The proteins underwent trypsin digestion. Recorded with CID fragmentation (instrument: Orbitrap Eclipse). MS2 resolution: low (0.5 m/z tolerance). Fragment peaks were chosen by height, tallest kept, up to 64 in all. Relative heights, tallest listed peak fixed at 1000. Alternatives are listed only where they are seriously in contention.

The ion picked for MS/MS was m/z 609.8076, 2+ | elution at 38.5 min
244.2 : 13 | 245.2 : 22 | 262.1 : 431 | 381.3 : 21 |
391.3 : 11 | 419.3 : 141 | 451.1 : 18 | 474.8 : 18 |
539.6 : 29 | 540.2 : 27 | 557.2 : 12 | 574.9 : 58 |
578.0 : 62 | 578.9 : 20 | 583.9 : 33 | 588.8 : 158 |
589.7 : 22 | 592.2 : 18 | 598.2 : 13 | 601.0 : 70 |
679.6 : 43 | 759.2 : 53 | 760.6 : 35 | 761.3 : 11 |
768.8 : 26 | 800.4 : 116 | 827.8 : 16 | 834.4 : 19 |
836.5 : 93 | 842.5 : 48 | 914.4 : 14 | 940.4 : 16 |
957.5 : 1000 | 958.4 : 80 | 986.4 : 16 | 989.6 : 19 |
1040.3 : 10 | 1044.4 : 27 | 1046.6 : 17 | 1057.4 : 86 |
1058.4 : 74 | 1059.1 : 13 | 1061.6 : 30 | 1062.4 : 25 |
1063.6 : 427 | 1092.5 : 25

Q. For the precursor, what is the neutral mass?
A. Neutral mass = 2 × (m/z − 1.00728) = 1217.601 Da.

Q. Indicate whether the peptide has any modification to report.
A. Yes, the peptide has a TMTpro tag on the N-terminus.

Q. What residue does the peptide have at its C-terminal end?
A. R = arginine.

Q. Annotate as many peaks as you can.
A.
m/z 262.1: y2+ +SR
m/z 540.2: y4+ +YD
m/z 800.4: y6+ +PY
m/z 419.3: b1+ +(tmtpro)-N
m/z 679.6: b3+ +PY
m/z 842.5: b4+ +Y
m/z 957.5: b5+ +D
m/z 1044.4: b6+ +S
m/z 245.2: y2-NH3+
m/z 391.3: a1+
m/z 601.0: p-H2O++
m/z 958.4: b5+ iso1

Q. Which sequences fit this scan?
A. (tmtpro)-NPYYDSR - probable

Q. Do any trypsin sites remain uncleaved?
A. There are none.